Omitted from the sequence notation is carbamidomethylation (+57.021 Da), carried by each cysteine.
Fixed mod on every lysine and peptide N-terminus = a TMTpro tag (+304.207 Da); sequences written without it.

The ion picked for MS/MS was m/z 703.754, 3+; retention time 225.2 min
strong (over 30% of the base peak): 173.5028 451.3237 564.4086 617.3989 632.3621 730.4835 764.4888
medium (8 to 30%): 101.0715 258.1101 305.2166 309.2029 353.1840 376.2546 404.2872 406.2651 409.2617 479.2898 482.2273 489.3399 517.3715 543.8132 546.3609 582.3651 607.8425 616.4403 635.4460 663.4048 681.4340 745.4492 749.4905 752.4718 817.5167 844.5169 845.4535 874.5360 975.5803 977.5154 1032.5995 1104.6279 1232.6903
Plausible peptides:
1. AIQLSGTEQLEALK	0.99
Molecular formula: C81[13C]14H163N19[15N]4O29
Precursor neutral mass: 2108.240 Da
Stretches of unproven order: none
Identified fragments: 101.07 [imm. Q], 258.11 [internal EQ], 305.22 [tag ion], 376.25 [b1], 451.32 [y1], 489.34 [b2], 564.41 [y2], 617.40 [b3], 635.45 [y3], 730.48 [b4], 764.49 [y4], 817.52 [b5], 874.54 [b6], 975.58 [b7], 1104.63 [b8], 1232.69 [b9]

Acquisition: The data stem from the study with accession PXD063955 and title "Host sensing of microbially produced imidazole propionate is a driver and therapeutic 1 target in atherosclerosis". The sample was taken from Mus musculus. Cells lysed in 2% SDS/TCEP buffer with protease and phosphatase inhibitors, boiled, clarified; protein digested and analysed by LC-MS/MS on an Orbitrap Fusion, likely isobaric-labelled multiplexes with peptide fractions. For digestion, trypsin was used. Instrument = Orbitrap Fusion; fragmentation = HCD.